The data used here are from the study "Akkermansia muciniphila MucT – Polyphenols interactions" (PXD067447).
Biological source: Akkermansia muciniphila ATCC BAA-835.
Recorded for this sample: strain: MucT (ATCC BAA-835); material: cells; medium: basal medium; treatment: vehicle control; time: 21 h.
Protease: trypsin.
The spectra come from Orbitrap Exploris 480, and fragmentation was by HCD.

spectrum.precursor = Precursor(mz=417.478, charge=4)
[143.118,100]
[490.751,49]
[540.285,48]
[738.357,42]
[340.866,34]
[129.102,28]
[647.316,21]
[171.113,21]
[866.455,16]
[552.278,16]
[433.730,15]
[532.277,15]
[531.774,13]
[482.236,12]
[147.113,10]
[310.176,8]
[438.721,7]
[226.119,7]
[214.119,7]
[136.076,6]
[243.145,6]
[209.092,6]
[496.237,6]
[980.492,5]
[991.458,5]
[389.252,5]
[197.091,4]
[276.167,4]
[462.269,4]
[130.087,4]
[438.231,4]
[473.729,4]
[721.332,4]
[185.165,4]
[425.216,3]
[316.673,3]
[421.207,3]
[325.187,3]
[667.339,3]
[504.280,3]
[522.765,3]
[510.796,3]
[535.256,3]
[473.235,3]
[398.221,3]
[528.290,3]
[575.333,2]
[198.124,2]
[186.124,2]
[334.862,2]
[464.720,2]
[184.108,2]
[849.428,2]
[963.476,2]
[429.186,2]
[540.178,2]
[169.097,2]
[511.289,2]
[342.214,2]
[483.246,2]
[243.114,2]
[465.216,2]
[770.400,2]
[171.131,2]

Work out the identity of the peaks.
y2 +TR 276.17
y3 +L 389.25
y4 +D 504.28
y5 +Y 667.34
y6^2 +K 398.22
y7^2 +K 462.27
y8^2 +P 510.80
y8^3 340.87
b5 647.32
y3-H2O^2 186.12
immonium Y 136.08

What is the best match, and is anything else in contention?
1. RLFDDPKKYDLTR | firm
Further peaks fit a co-eluting peptide: GLVNKWNQYK, charge 3, m/z 417.23; its peaks: y1 147.11, b2 171.11, y2 310.18, y3 438.23, y4 552.28, y5 738.36, y6 866.46, y7 980.49